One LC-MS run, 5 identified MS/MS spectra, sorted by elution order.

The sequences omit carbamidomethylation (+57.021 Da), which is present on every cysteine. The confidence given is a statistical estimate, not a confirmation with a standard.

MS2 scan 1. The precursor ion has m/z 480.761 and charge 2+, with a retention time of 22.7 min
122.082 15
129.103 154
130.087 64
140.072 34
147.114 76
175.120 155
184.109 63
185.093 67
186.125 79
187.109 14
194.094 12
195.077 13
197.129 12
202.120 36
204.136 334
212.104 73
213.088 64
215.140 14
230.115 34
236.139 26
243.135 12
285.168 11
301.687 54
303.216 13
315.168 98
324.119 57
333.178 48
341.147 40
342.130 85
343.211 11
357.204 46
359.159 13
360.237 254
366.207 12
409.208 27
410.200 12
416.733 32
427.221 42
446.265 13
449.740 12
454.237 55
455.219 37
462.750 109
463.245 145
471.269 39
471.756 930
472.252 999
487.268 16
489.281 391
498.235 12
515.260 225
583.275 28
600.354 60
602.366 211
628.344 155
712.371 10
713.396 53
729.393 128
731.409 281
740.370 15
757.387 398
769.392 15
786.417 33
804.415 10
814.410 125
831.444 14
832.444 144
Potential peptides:
- QTEIEGKR (0.99)
Matched intensity: 61% | Cleavages seen: 7 of 7 | Taxon: Homo sapiens
Peak annotations:
175.120  y1
186.125  internal GK
202.120  a2
212.104  b2-18
213.088  b2-17
215.140  internal EI-28
230.115  b2
236.139  y4-18(2+)
243.135  internal EI
301.687  y5(2+)
303.216  y2
315.168  internal EGK
341.147  b3-18
342.130  b3-17
343.211  y3-17
357.204  y6-18(2+)
359.159  b3
360.237  y3
366.207  y6(2+)
416.733  y7(2+)
454.237  b4-18
455.219  b4-17
471.269  y4-18
471.756  parent-18(2+)
472.252  parent-17(2+)
489.281  y4
583.275  b5-18
602.366  y5
713.396  y6-18
731.409  y6

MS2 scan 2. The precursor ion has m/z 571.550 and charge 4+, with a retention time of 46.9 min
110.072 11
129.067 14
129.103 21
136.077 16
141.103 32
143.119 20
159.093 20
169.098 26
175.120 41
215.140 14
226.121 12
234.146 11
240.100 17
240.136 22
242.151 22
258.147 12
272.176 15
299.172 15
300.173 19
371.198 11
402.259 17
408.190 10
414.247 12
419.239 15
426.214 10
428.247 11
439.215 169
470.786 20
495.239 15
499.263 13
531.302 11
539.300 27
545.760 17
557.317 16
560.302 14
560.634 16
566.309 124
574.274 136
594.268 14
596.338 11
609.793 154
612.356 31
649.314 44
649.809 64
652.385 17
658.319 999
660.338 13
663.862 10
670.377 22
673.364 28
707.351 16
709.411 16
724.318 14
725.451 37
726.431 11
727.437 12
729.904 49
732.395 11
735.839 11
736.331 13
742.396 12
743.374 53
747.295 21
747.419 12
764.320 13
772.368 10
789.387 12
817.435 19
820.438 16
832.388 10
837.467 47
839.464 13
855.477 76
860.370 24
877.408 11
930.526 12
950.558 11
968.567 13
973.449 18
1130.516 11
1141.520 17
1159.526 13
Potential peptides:
- EKWLLQGIPAGTAEEEEARR (0.99)
Matched intensity: 72% | Cleavages seen: 13 of 19 | Taxon: Homo sapiens
Peak annotations:
129.067  internal AG
141.103  internal PA-28
159.093  imm W
169.098  internal PA
175.120  y1
226.121  internal PAG
240.136  b2-18
242.151  internal LQ
258.147  b2
272.176  internal WL-28
299.172  internal LQG
300.173  internal WL
402.259  y3
419.239  b7-18(2+)
426.214  b3-18
428.247  b7(2+)
439.215  y12(3+)
495.239  y8(2+)
531.302  y4
539.300  b4-18
545.760  y9(2+)
557.317  b4
574.274  y10(2+)
609.793  y11(2+)
649.314  y12-18(2+)
649.809  y12-17(2+)
652.385  b5-18
658.319  y12(2+)
743.374  y14(2+)
772.368  y6-17
789.387  y6
837.467  b7-18
855.477  b7
950.558  b8-18
968.567  b8
1130.516  y10-17

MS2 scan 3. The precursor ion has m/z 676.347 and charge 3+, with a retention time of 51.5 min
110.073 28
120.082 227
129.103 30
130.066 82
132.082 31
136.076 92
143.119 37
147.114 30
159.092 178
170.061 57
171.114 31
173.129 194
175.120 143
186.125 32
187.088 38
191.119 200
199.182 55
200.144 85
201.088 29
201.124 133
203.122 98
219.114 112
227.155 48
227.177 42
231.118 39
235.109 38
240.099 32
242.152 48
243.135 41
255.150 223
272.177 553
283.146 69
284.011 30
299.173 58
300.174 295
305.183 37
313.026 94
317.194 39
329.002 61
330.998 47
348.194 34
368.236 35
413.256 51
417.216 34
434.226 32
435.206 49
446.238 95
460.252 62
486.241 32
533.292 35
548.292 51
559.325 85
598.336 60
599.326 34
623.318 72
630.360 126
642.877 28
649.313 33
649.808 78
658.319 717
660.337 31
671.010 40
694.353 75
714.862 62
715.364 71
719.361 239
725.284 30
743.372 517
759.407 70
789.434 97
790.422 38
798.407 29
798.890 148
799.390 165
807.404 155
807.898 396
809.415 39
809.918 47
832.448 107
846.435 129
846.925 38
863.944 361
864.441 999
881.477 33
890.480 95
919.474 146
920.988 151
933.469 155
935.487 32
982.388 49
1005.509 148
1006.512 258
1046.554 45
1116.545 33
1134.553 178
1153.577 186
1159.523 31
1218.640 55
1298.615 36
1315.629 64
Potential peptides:
- WLLQ(deam)GIPAGTAEEEEARR (0.90)
Matched intensity: 45% | Cleavages seen: 8 of 17 | Taxon: Homo sapiens
Peak annotations:
143.119  internal GI-28
159.092  imm W
171.114  internal GI
175.120  y1
199.182  internal LL-28
201.088  internal AE
227.177  internal LL
243.135  internal LQ(deam)
272.177  a2
300.174  b2
413.256  b3
486.241  y8-18(2+)
599.326  b5
649.313  y12-18(2+)
649.808  y12-17(2+)
658.319  y12(2+)
660.337  y5
714.862  y13(2+)
715.364  y13(2+)+i
743.372  y14(2+)
798.890  y15-18(2+)
799.390  y15-17(2+)
807.898  y15(2+)
864.441  y16(2+)
920.988  y17(2+)
1298.615  y12-17
1315.629  y12

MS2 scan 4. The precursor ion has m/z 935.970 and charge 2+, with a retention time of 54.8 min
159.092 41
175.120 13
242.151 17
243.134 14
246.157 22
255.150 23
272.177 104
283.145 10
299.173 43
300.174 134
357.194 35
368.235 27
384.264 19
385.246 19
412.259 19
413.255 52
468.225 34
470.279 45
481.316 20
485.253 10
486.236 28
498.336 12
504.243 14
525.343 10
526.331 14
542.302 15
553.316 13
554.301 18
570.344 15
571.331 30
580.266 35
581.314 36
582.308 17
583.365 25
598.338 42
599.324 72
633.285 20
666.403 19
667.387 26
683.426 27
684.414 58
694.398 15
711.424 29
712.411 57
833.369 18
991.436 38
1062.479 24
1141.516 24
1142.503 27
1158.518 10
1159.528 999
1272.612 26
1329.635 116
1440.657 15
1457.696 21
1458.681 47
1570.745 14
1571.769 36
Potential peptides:
- WLLQ(deam)GIPAGTAEEEEAR (0.95)
Matched intensity: 78% | Cleavages seen: 12 of 16 | Taxon: Homo sapiens
Peak annotations:
159.092  imm W
175.120  y1
243.134  internal LQ(deam)
246.157  y2
272.177  a2
300.174  b2
357.194  y3-18
413.255  b3
486.236  y4-18
504.243  y4
542.302  b4
571.331  a5
580.266  y11(2+)
581.314  b5-18
599.324  b5
633.285  y5
684.414  a6
694.398  b6-18
712.411  b6
833.369  y7
991.436  y9
1062.479  y10
1141.516  y11-18
1142.503  y11-17
1159.528  y11
1272.612  y12
1329.635  y13
1440.657  y14-18
1458.681  y14
1571.769  y15

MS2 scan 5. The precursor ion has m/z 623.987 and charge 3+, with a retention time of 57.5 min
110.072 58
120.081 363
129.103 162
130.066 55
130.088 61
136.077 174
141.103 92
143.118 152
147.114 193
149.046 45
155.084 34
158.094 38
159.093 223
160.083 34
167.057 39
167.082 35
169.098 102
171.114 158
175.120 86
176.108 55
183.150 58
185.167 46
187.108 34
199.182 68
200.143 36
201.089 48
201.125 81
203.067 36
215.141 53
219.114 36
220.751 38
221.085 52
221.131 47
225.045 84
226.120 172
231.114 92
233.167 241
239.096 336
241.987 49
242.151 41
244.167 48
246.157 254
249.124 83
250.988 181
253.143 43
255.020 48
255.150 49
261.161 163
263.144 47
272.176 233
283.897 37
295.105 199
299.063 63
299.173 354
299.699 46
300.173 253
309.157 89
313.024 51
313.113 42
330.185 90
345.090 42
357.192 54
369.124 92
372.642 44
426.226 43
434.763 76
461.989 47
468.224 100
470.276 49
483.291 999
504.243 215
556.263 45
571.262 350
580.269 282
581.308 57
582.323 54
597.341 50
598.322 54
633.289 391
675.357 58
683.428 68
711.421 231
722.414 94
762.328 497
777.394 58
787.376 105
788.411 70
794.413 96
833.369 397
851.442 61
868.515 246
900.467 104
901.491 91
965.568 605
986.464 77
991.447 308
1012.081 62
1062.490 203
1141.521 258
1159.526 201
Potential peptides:
- WLLQGIPAGTAEEEEAR (0.99)
Matched intensity: 38% | Cleavages seen: 9 of 16 | Taxon: Homo sapiens
Peak annotations:
158.094  y1-17
159.093  imm W
175.120  y1
226.120  internal PAG
246.157  y2
272.176  a2
299.173  internal LQG
300.173  b2
357.192  y3-18
504.243  y4
571.262  y11-18(2+)
580.269  y11(2+)
581.308  b5-17
633.289  y5
683.428  a6
711.421  b6
762.328  y6
833.369  y7
991.447  y9
1141.521  y11-18
1159.526  y11

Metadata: The biological source of the sample is Homo sapiens. The proteins underwent trypsin digestion. For these spectra the fragmentation method was HCD.